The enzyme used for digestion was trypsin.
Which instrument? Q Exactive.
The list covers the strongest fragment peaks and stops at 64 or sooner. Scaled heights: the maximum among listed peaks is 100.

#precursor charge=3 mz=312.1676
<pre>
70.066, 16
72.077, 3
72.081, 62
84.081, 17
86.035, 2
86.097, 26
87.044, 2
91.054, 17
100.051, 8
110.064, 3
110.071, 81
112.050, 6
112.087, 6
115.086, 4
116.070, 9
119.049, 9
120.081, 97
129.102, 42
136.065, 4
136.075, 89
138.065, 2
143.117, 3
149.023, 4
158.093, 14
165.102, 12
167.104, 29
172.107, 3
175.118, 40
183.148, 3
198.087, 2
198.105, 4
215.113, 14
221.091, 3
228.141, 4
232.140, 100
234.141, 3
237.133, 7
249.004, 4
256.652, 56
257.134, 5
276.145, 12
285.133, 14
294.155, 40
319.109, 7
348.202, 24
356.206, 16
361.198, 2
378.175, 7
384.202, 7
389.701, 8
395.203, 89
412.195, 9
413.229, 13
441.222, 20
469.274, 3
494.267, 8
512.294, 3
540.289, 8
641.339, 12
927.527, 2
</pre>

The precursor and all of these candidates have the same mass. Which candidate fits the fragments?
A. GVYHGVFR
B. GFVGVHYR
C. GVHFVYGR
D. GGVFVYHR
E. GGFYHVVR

C. Number of matched b and y ions: 2 for A, 1 for B, 10 for C, 2 for D and 1 for E.

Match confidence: high, 99%
Explained peaks: 72.081 -> Imm-V | 110.071 -> Imm-H | 112.087 -> Imm-R-NH3 | 120.081 -> Imm-F | 129.102 -> a2 | 136.075 -> Imm-Y | 158.093 -> y1-NH3 | 175.118 -> y1 | 198.105 -> y3^2 | 215.113 -> y2-NH3 | 221.091 -> YG internal | 232.140 -> y2 | 237.133 -> VH internal | 276.145 -> b3-H2O | 285.133 -> HF internal | 294.155 -> b3 | 378.175 -> y3-NH3 | 384.202 -> VHF internal | 389.701 -> y6^2 | 395.203 -> y3 | 413.229 -> a4 | 441.222 -> b4 | 494.267 -> y4 | 512.294 -> a5 | 540.289 -> b5 | 641.339 -> y5